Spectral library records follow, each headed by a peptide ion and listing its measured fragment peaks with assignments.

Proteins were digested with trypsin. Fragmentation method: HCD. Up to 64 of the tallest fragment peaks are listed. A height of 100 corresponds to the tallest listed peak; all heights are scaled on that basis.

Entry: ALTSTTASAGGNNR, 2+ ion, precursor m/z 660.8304
BEGIN PEAKS
mz=122.081; rel=7
mz=129.103; rel=24
mz=130.087; rel=5
mz=141.066; rel=3
mz=147.113; rel=15
mz=157.134; rel=34; annotation=a2
mz=158.093; rel=14; annotation=y1-NH3
mz=171.076; rel=10
mz=175.120; rel=11; annotation=y1
mz=185.129; rel=34; annotation=b2
mz=186.088; rel=16; annotation=AGG internal
mz=187.072; rel=5
mz=215.139; rel=4; annotation=LT internal
mz=226.116; rel=3
mz=240.135; rel=6
mz=244.130; rel=5
mz=261.157; rel=6
mz=268.166; rel=7; annotation=b3-H2O
mz=272.124; rel=7
mz=286.176; rel=16; annotation=b3
mz=299.171; rel=9
mz=325.149; rel=5
mz=337.187; rel=3
mz=343.162; rel=5
mz=355.201; rel=9; annotation=b4-H2O
mz=426.197; rel=3
mz=456.245; rel=5; annotation=b5-H2O
mz=460.225; rel=9; annotation=y4
mz=500.228; rel=5
mz=517.249; rel=34; annotation=y5
mz=539.283; rel=4
mz=557.304; rel=3
mz=588.285; rel=30; annotation=y6
mz=597.300; rel=53
mz=607.281; rel=6
mz=610.320; rel=4
mz=620.302; rel=6
mz=620.787; rel=7
mz=628.340; rel=24
mz=629.299; rel=100
mz=642.817; rel=6
mz=651.823; rel=13; annotation=prec-H2O++
mz=652.307; rel=7
mz=675.317; rel=71; annotation=y7
mz=746.355; rel=58; annotation=y8
mz=815.340; rel=6
mz=816.331; rel=5
mz=817.387; rel=6
mz=836.385; rel=3
mz=847.401; rel=62; annotation=y9
mz=891.400; rel=3
mz=930.467; rel=5
mz=948.451; rel=31; annotation=y10
mz=955.384; rel=8
mz=957.398; rel=7
mz=995.521; rel=6
mz=999.457; rel=10
mz=1020.390; rel=3
mz=1021.391; rel=12
mz=1035.483; rel=34; annotation=y11
mz=1059.528; rel=5
mz=1100.501; rel=6
mz=1134.479; rel=6
mz=1136.531; rel=23; annotation=y12
END PEAKS
Confidence: very strong, 99%

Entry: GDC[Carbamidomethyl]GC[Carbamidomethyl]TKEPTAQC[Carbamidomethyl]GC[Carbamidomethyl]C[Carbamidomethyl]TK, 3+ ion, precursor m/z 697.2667
BEGIN PEAKS
mz=127.050; rel=21
mz=127.192; rel=8
mz=129.103; rel=30; annotation=y1-H2O
mz=133.043; rel=54; annotation=imm(C(cam))
mz=145.061; rel=4; annotation=a2
mz=147.113; rel=9; annotation=y1
mz=171.112; rel=8; annotation=PT-CO internal
mz=173.056; rel=17; annotation=b2
mz=181.096; rel=8; annotation=PT-H2O internal
mz=190.081; rel=13
mz=197.722; rel=8
mz=199.108; rel=10; annotation=PT internal
mz=200.103; rel=8; annotation=AQ internal
mz=212.140; rel=5
mz=218.059; rel=8; annotation=C[Carbamidomethyl]G internal
mz=230.150; rel=15; annotation=y2-H2O
mz=242.077; rel=4
mz=248.160; rel=11; annotation=y2
mz=272.070; rel=4
mz=281.089; rel=5
mz=299.099; rel=7
mz=303.433; rel=5
mz=333.086; rel=19; annotation=b3
mz=378.089; rel=14; annotation=C[Carbamidomethyl]GC[Carbamidomethyl] internal
mz=390.106; rel=7; annotation=b4
mz=393.139; rel=12; annotation=y6++
mz=408.192; rel=17; annotation=y3
mz=448.162; rel=13; annotation=y7-H2O++
mz=475.167; rel=7
mz=514.812; rel=4
mz=550.133; rel=7; annotation=b5
mz=553.718; rel=8; annotation=b10++
mz=558.234; rel=8; annotation=PTAQC[Carbamidomethyl] internal
mz=568.221; rel=12; annotation=y4
mz=576.243; rel=13
mz=580.228; rel=8; annotation=b11-H2O++
mz=589.236; rel=8; annotation=b11++
mz=591.738; rel=18; annotation=y10++
mz=625.243; rel=60; annotation=y5
mz=634.253; rel=7
mz=720.305; rel=4; annotation=y12++
mz=720.807; rel=4; annotation=y12++ isotope
mz=736.265; rel=7
mz=770.831; rel=15; annotation=y13++
mz=785.273; rel=100; annotation=y6
mz=842.832; rel=4
mz=850.847; rel=14; annotation=y14++
mz=870.839; rel=9; annotation=y15-NH3++
mz=879.358; rel=22; annotation=y15++
mz=890.313; rel=11; annotation=b8-H2O
mz=895.312; rel=8; annotation=y7-H2O
mz=896.308; rel=42; annotation=y7-NH3
mz=908.325; rel=34; annotation=b8
mz=913.331; rel=30; annotation=y7
mz=959.367; rel=10; annotation=y16++
mz=984.368; rel=40; annotation=y8
mz=1085.401; rel=8
mz=1106.424; rel=8; annotation=b10
mz=1165.440; rel=4; annotation=y10-NH3
mz=1177.445; rel=10
mz=1178.463; rel=5
mz=1182.470; rel=44; annotation=y10
mz=1184.458; rel=8
mz=1311.504; rel=8; annotation=y11
END PEAKS
Confidence: very strong, 99%

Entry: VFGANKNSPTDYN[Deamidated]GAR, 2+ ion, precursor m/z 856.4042
BEGIN PEAKS
mz=126.930; rel=4
mz=129.102; rel=14
mz=159.076; rel=3
mz=172.072; rel=5
mz=175.118; rel=14; annotation=y1
mz=200.139; rel=3
mz=201.086; rel=3
mz=219.148; rel=3; annotation=a2
mz=226.117; rel=10
mz=258.109; rel=3
mz=273.119; rel=3
mz=283.138; rel=6
mz=303.177; rel=23; annotation=y3
mz=303.376; rel=9
mz=304.165; rel=6; annotation=b3
mz=312.128; rel=6
mz=356.157; rel=7
mz=361.183; rel=12
mz=383.167; rel=7
mz=384.153; rel=8
mz=401.177; rel=6; annotation=y4-NH3
mz=448.214; rel=31
mz=495.186; rel=6
mz=512.210; rel=9
mz=513.188; rel=12
mz=561.301; rel=6
mz=563.284; rel=21
mz=569.231; rel=6
mz=570.215; rel=10
mz=581.268; rel=13; annotation=y5
mz=591.796; rel=16
mz=618.323; rel=24
mz=669.302; rel=3; annotation=y12++
mz=731.381; rel=3; annotation=b7
mz=733.331; rel=14; annotation=y14++
mz=733.821; rel=13; annotation=b14++
mz=794.339; rel=3
mz=795.328; rel=3
mz=806.868; rel=8; annotation=y15++
mz=812.341; rel=3
mz=838.381; rel=3
mz=838.887; rel=6
mz=843.430; rel=42
mz=846.905; rel=3
mz=847.401; rel=13; annotation=prec-H2O++
mz=847.895; rel=24; annotation=prec-NH3++
mz=852.343; rel=3
mz=894.391; rel=17; annotation=y8
mz=900.452; rel=74
mz=981.425; rel=18; annotation=y9
mz=1011.476; rel=3
mz=1028.511; rel=3
mz=1095.468; rel=27; annotation=y10
mz=1125.562; rel=60
mz=1131.540; rel=3; annotation=b11
mz=1165.549; rel=6
mz=1182.583; rel=100
mz=1223.564; rel=10; annotation=y11
mz=1293.606; rel=5
mz=1294.572; rel=3
mz=1311.622; rel=35
mz=1337.593; rel=8; annotation=y12
mz=1382.655; rel=9
mz=1439.663; rel=9
END PEAKS
Confidence: very strong, 99%

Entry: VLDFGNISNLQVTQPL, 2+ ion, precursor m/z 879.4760
BEGIN PEAKS
mz=120.081; rel=7; annotation=imm(F)
mz=127.196; rel=4
mz=129.102; rel=2
mz=132.102; rel=1; annotation=y1
mz=136.076; rel=4
mz=175.118; rel=1
mz=179.049; rel=2
mz=183.113; rel=2; annotation=IS-H2O internal
mz=183.148; rel=1
mz=185.164; rel=5; annotation=a2
mz=200.138; rel=1; annotation=NI-CO internal
mz=201.123; rel=2; annotation=IS internal
mz=209.091; rel=1
mz=213.160; rel=5; annotation=b2
mz=228.134; rel=2; annotation=NI internal
mz=229.154; rel=100; annotation=y2
mz=230.113; rel=6; annotation=TQ internal
mz=242.150; rel=1; annotation=LQ internal
mz=277.119; rel=1
mz=293.105; rel=1
mz=294.146; rel=1
mz=303.404; rel=15
mz=311.171; rel=5; annotation=QVT-H2O internal
mz=315.167; rel=1; annotation=NIS internal
mz=328.186; rel=4; annotation=b3
mz=329.182; rel=1; annotation=QVT internal
mz=339.131; rel=1
mz=339.204; rel=3; annotation=y3-H2O
mz=340.187; rel=1; annotation=y3-NH3
mz=357.139; rel=2
mz=432.222; rel=2; annotation=FGNI internal
mz=443.224; rel=2; annotation=SNLQ internal
mz=452.213; rel=1
mz=470.226; rel=2
mz=518.278; rel=1
mz=525.265; rel=1
mz=542.293; rel=2
mz=547.248; rel=4
mz=601.297; rel=2
mz=629.291; rel=3; annotation=b6-NH3
mz=646.318; rel=2; annotation=b6
mz=660.344; rel=1
mz=714.373; rel=2
mz=742.379; rel=2; annotation=b7-NH3
mz=750.355; rel=7
mz=759.403; rel=6; annotation=b7
mz=760.393; rel=1
mz=828.419; rel=1; annotation=b8-H2O
mz=846.436; rel=2; annotation=b8
mz=861.395; rel=2
mz=943.449; rel=1; annotation=b9-NH3
mz=960.478; rel=2; annotation=b9
mz=974.505; rel=2
mz=1056.538; rel=2; annotation=b10-NH3
mz=1057.520; rel=2
mz=1073.555; rel=7; annotation=b10
mz=1184.587; rel=4; annotation=b11-NH3
mz=1201.615; rel=2; annotation=b11
END PEAKS
Confidence: very strong, 99%